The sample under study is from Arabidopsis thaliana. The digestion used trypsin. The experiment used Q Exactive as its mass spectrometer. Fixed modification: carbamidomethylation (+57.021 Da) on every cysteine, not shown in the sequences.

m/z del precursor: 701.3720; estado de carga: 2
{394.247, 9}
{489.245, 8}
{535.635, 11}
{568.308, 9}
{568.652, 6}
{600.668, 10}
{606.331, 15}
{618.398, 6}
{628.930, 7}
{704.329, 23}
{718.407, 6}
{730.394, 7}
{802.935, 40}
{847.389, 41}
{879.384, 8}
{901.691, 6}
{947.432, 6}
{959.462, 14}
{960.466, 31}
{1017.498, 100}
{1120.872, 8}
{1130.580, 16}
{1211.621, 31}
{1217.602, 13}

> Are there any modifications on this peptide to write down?
The answer is yes: methylation on E7.

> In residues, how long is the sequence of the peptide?
13 residues.

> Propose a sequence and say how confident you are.
1) LASIGLE(+14.02)NTEANR	probable, 90%

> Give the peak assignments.
489.25,y4
704.33,y6
847.39,y7
960.47,y8
1017.50,y9
1130.58,y10
1217.60,y11

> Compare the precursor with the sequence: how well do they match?
Calc. m/z 701.3703, error +2.5 ppm.